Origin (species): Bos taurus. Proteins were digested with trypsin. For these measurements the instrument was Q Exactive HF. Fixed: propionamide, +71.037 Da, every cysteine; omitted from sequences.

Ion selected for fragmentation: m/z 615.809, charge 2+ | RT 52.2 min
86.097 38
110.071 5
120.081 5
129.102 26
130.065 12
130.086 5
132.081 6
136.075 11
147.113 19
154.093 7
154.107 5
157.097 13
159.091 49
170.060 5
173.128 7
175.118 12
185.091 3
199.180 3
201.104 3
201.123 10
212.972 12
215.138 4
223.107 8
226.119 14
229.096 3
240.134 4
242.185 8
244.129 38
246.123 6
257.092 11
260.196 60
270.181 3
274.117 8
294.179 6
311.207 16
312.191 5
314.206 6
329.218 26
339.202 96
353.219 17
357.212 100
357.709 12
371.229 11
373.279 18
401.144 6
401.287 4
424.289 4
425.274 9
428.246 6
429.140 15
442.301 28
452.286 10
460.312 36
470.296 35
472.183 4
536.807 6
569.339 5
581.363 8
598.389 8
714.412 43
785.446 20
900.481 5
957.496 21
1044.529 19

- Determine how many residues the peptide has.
  11 residues long.

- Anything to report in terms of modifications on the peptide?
  Nope.

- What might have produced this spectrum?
  * WSGDAPSELLR: very strong

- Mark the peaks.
  175.12 y1, 401.29 y3, 714.41 y6, 357.71 y6++, 785.45 y7, 900.48 y8, 957.50 y9, 1044.53 y10, 274.12 b2, 246.12 a2, 86.10 imm(L/I), 159.09 imm(W)